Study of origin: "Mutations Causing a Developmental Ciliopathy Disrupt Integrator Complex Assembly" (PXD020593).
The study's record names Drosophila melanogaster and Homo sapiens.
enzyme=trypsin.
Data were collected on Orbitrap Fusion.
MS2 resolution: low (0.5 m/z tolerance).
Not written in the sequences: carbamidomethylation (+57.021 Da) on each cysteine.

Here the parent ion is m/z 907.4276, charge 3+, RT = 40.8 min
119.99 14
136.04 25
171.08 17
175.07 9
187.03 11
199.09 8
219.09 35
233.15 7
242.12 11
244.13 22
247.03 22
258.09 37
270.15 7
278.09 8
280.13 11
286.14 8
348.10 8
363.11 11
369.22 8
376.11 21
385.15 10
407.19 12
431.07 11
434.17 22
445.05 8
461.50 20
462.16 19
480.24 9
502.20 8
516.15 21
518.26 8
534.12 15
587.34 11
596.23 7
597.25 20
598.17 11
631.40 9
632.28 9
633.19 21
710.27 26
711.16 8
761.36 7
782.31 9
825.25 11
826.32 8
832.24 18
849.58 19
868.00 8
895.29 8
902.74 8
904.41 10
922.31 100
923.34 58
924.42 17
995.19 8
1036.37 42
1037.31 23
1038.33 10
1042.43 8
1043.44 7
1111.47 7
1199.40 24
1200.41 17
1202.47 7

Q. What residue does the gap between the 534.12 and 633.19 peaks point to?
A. The gap equals 99.07 and corresponds to valine (V), which has a residue mass of 99.07.

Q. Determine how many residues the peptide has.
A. Its length is 23 residues.

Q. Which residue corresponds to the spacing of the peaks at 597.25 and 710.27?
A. The difference is 113.02, which corresponds to leucine or isoleucine (L/I), residue mass 113.08.

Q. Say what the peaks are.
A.
ion	m/z
y1 +R	175.07
y3 +CV	434.17
y4 +Y	597.25
y5 +L	710.27
y6 +D	825.25
y7 +P	922.31
y8 +N	1036.37
y9 +Y	1199.40
b2 +DM	247.03
b3 +E	376.11
b5 +SA	534.12
b6 +V	633.19
b8 +QA	832.24
y7-H2O	904.41
b4-H2O	445.05
b5-H2O	516.15
b11-H2O(2+)	596.23
a2	219.09
a3	348.10
immonium Y	136.04
y5 M+1	711.16
y7 M+1	923.34
y8 M+1	1037.31
y9 M+1	1200.41

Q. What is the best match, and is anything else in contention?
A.
1. DMESAVQAYITALQYNPDLYCVR (confidence 0.99)

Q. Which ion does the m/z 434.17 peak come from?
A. The signal at m/z 434.17 corresponds to y3, namely the last 3 residues (CVR), charge 1+.

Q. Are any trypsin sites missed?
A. There are none.

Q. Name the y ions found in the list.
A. y1, y3, y4, y5, y6, y7, y8 and y9.

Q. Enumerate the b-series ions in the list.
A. b2, b3, b5, b6 and b8.